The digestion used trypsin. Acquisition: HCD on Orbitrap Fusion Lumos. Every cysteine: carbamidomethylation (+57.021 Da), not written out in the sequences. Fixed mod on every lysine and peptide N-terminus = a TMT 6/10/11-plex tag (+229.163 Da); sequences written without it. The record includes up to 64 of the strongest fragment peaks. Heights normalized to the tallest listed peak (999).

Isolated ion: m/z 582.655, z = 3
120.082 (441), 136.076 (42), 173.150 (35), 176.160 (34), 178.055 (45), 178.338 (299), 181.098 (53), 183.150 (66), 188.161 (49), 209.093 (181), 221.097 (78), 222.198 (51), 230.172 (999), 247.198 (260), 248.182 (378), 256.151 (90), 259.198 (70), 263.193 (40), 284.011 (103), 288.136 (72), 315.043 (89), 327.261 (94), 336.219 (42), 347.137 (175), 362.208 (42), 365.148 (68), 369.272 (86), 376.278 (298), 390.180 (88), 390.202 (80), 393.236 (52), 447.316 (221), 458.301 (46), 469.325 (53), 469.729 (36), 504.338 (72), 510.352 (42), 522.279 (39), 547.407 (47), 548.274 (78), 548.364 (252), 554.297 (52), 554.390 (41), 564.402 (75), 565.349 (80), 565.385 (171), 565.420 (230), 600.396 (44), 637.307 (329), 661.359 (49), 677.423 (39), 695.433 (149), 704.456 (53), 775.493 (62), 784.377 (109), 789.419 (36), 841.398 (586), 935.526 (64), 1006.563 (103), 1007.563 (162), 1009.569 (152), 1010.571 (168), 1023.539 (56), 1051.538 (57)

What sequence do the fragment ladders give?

Charge 3+ and m/z 582.655 put the neutral mass of the precursor at 1744.943 Da.

y series from the C-terminal end, starting value H2O + H+ (19.018):
y1 376.278: +357.260 = K(+229.16)
y2 447.316: +71.038 = A
y3 548.364: +101.048 = T
y4 695.433: +147.069 = F
Beyond the last y ion, up to the whole peptide (MH+): 1050.52 = a stretch that the mass alone does not identify

b ions: N-terminus first, starting mass one proton (1.007):
b1 393.236: +392.229 = Y with the terminal +229.16
b2 522.279: +129.043 = E
b3 637.307: +115.028 = D
b4 784.377: +147.070 = F
b5 841.398: +57.021 = G
b7 1051.538: +210.140 = possibly L/I + P

What the steps support is YEDFG[gap 210.140]FTAK; they leave the rest open.

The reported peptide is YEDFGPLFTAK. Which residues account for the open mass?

Gap 210.140 -> PL (210.137)
Its calculated mass is 1744.944 Da, and the precursor gives 1744.943.

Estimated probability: 0.99
Annotated peaks: {"immonium F": 120.082, "immonium Y": 136.076, "whole tag": 230.172, "int LFT": 362.208, "y1": 376.278, "b1": 393.236, "y2": 447.316, "b2": 522.279, "y3": 548.364, "b3": 637.307, "y4-H2O": 677.423, "y4": 695.433, "b4": 784.377, "b5": 841.398, "a7": 1023.539, "b7": 1051.538}